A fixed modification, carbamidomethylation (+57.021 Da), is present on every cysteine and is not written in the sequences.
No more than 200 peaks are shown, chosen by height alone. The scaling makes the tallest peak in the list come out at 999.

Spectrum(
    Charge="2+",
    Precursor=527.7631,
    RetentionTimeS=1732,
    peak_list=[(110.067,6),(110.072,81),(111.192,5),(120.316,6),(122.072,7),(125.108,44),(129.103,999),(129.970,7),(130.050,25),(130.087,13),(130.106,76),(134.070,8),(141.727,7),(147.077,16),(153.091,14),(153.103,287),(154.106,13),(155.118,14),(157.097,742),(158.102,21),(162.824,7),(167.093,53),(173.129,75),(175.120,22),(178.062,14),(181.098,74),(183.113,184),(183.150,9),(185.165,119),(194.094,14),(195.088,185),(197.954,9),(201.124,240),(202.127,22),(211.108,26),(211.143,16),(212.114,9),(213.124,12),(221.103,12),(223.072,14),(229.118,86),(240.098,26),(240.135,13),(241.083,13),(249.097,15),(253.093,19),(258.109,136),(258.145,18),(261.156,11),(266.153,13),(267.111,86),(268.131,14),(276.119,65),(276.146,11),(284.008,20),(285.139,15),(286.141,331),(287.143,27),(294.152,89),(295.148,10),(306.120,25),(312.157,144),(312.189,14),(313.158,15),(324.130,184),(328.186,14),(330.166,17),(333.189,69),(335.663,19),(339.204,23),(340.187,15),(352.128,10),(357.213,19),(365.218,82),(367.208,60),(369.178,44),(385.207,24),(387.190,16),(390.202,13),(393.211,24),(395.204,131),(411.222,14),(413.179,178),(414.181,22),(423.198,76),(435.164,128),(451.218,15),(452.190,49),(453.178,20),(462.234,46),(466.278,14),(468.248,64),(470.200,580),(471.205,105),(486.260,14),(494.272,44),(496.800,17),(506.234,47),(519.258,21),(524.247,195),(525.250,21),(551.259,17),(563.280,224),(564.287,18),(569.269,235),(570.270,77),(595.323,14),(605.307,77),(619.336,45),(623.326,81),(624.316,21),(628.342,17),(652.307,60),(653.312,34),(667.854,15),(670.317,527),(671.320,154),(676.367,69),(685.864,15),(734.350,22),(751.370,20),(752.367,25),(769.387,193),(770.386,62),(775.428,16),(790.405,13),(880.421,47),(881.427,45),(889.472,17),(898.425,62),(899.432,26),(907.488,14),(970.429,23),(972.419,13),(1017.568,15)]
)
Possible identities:
  GVEVTVGHEQ, probability 0.99
Chemical formula: C44H71N13O17 | Monoisotopic mass: 1053.5091 Da | Stretches of unproven order: G1-V2
What each peak is: y1 (147.08) | y2 (276.12) | y3 (413.18) | y4 (470.20) | y5 (569.27) | y5++ (285.14) | y6 (670.32) | y6++ (335.66) | y7 (769.39) | y8 (898.43) | b2 (157.10) | b3 (286.14) | b4 (385.21) | b5 (486.26) | b8++ (390.20) | y1-NH3 (130.05) | y2-H2O (258.11) | y4-H2O (452.19) | y4-NH3 (453.18) | y5-H2O (551.26) | y6-H2O (652.31) | y7-H2O (751.37) | y7-NH3 (752.37) | y8-H2O (880.42) | b3-H2O (268.13) | b5-H2O (468.25) | a2 (129.10) | a3 (258.15) | a4 (357.21) | int(GH-CO) (167.09) | int(VT-CO) (173.13) | int(VT-H2O) (183.11) | int(GH) (195.09) | int(VT) (201.12) | int(VE-H2O) (211.11) | int(VE) (229.12) | int(HE-H2O) (249.10) | int(HE) (267.11) | int(GHE-H2O) (306.12) | int(EVT-H2O) (312.16) | int(GHE) (324.13) | int(VEV) (328.19) | int(EVT) (330.17) | int(TVGH) (395.20) | int(VGHE) (423.20) | Imm-H (110.07) | b2 M+1 (158.10) | int(VT) M+1 (202.13) | b3 M+1 (287.14) | int(EVT-H2O) M+1 (313.16) | y3 M+1 (414.18) | y4 M+1 (471.21) | y5 M+1 (570.27) | y6-H2O M+1 (653.31) | y6 M+1 (671.32) | y7 M+1 (770.39) | y8-H2O M+1 (881.43) | y8 M+1 (899.43)

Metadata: Species sampled: Homo sapiens. Fragmentation = HCD.